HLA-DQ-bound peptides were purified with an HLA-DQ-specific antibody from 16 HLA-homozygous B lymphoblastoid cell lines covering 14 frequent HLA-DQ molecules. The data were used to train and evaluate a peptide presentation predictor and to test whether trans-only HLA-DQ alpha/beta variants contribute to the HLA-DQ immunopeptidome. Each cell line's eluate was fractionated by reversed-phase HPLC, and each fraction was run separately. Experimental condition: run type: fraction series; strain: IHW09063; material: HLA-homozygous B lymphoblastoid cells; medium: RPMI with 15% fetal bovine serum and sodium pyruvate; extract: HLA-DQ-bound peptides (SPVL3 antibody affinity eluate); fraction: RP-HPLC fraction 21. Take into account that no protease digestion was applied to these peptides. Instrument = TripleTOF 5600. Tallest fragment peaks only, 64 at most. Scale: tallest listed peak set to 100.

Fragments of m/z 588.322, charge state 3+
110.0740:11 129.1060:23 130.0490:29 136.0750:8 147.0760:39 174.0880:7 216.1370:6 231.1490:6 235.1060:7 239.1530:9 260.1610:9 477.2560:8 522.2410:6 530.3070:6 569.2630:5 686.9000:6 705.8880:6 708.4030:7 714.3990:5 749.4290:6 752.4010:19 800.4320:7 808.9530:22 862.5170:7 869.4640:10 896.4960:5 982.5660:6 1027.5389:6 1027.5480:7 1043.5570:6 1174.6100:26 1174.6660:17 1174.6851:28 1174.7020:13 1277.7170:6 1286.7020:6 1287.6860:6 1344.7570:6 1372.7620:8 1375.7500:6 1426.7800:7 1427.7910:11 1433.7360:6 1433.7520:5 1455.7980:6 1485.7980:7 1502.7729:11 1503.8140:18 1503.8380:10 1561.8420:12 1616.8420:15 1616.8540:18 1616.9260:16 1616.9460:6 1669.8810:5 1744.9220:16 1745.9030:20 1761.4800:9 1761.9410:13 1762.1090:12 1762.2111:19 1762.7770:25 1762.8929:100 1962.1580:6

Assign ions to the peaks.
147.0760 y1+ +Q, 260.1610 y2+ +I, 1286.7020 y10+, 1433.7520 y11+ +F, 1561.8420 y12+ +K, 477.2560 b4+, 869.4640 b7+ +HRV, 982.5660 b8+ +I, 1372.7620 b11+ +KDF, 686.9000 b11++, 1503.8140 b12+ +M, 752.4010 b12++, 1616.8540 b13+ +I, 808.9530 b13++, 130.0490 y1-NH3+, 708.4030 y11-H2O++, 1485.7980 b12-H2O+, 800.4320 b13-NH3++, 174.0880 a2+, 1344.7570 a11+, 522.2410 int. KDFM, 110.0740 H immonium, 1287.6860 y10+ 13C

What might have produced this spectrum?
{"NSKFHRVIKDFMIQ": "99%"}